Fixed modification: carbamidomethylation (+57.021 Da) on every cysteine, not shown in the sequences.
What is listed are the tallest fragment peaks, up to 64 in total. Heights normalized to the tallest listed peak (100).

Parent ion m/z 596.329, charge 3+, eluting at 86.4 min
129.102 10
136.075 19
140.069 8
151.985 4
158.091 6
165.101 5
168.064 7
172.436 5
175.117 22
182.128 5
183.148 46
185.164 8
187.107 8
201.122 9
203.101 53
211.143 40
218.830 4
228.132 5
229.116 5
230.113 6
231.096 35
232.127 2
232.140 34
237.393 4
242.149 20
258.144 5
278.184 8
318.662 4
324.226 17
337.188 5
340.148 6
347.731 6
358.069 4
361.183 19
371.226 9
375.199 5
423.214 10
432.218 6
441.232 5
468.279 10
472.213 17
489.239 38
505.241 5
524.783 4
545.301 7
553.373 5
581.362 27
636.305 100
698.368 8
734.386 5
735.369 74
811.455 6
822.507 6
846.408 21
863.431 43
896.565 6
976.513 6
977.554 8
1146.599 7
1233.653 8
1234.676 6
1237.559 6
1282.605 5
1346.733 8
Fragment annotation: 175.117 y1 +R; 232.140 y2 +G; 361.183 y3 +E; 489.239 y4 +Q; 636.305 y5 +F; 318.662 y5^2; 735.369 y6 +V; 863.431 y7 +Q; 432.218 y7^2; 976.513 y8 +L; 545.301 y9^2 +L; 1233.653 y11 +SG; 1346.733 y12 +L; 231.096 b2 +TE; 441.232 b4 +PI; 698.368 b7 +LSG; 811.455 b8 +L; 158.091 y1-NH3; 472.213 y4-NH3; 846.408 y7-NH3; 423.214 y7-H2O^2; 203.101 a2; 183.148 int PI-CO; 201.122 int LS; 211.143 int PI; 228.132 int QV; 242.149 int LQ; 258.144 int LSG; 324.226 int PIL; 371.226 int ILSG; 375.199 int QVF; 468.279 int PILSG; 581.362 int PILSGL
Peptide: TEPILSGLLQVFQEGR, 0.99
PTMs: none
Molecular formula: C80H131N21O25
Bond coverage: 12 of 15
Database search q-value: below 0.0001
Source protein: Eukaryotic translation initiation factor 3 subunit M (PTTT1_LOCUS25310, A0A8J9S7X9)
Taxon: Phaeodactylum tricornutum
Observed mass: 1785.965 Da
Residues the ladder does not order: T1-E2, P3-I4, S6-G7

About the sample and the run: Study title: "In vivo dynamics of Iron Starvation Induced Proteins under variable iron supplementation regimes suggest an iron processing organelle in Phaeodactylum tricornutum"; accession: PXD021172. The sample comes from Phaeodactylum tricornutum. Sample details: material: cells. Digestion: trypsin. Run on Q Exactive Plus.